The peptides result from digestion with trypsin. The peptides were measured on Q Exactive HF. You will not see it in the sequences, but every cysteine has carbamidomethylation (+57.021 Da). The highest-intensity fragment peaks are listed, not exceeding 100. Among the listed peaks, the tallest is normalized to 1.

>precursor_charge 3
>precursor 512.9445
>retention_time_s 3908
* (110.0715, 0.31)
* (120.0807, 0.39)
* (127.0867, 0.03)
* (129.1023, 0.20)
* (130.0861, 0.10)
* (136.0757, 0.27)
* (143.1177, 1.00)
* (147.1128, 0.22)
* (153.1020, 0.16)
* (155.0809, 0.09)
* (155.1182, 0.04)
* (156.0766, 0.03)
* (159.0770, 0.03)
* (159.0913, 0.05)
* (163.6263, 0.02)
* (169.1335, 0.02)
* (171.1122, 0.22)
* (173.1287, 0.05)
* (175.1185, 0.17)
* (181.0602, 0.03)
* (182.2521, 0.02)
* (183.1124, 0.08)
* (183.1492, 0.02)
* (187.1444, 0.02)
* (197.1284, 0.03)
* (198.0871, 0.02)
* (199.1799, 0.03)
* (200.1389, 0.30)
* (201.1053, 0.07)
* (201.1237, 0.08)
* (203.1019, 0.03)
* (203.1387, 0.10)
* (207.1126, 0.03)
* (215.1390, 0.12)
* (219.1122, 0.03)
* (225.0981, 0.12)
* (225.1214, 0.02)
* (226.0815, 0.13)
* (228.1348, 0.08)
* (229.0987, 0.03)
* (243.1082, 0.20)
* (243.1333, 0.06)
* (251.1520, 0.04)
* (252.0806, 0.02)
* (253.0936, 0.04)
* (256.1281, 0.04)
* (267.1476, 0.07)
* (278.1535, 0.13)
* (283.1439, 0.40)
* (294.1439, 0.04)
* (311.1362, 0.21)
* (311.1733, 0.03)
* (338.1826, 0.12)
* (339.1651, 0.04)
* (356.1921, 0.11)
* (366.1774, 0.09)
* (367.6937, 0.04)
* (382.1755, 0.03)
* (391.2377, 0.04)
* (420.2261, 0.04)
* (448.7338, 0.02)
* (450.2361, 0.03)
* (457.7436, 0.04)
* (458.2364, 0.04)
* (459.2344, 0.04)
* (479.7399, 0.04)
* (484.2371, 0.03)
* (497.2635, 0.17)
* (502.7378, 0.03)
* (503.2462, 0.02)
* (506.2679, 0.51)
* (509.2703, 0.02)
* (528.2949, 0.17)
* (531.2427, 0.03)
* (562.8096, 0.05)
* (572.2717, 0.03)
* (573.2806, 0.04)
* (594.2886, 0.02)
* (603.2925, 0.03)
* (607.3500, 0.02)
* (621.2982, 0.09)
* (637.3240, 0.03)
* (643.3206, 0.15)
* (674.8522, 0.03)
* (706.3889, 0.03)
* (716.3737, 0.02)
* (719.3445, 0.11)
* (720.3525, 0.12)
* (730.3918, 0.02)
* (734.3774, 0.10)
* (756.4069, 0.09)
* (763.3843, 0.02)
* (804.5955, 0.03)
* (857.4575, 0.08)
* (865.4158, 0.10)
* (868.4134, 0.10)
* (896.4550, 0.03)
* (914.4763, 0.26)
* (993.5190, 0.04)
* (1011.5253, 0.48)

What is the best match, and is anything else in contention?
GLQNLPGTIDHLMK (prob. 0.99)

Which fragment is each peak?
| m/z | ion |
|---|---|
| 110.0715 | immonium H |
| 127.0867 | internal-PG-28 |
| 129.1023 | y1-18 |
| 130.0861 | y1-17 |
| 143.1177 | a2 |
| 147.1128 | y1 |
| 153.1020 | b2-18 |
| 155.0809 | internal-PG |
| 159.0770 | internal-GT |
| 171.1122 | b2 |
| 187.1444 | internal-TI-28 |
| 197.1284 | internal-TI-18 |
| 200.1389 | internal-NL-28 |
| 215.1390 | internal-TI |
| 225.0981 | internal-DH-28 |
| 228.1348 | internal-NL |
| 243.1082 | internal-QN |
| 251.1520 | internal-HL |
| 253.0936 | internal-DH |
| 256.1281 | internal-PGT |
| 278.1535 | y2 |
| 356.1921 | internal-LQN |
| 366.1774 | internal-IDH |
| 391.2377 | y3 |
| 420.2261 | y7-18^2 |
| 448.7338 | y8-18^2 |
| 457.7436 | y8^2 |
| 484.2371 | internal-PGTID |
| 497.2635 | y9-18^2 |
| 506.2679 | y9^2 |
| 509.2703 | b5-17 |
| 528.2949 | y4 |
| 562.8096 | y10^2 |
| 621.2982 | internal-PGTIDH |
| 643.3206 | y5 |
| 674.8522 | y12-18^2 |
| 756.4069 | y6 |
| 857.4575 | y7 |
| 914.4763 | y8 |
| 993.5190 | y9-18 |
| 1011.5253 | y9 |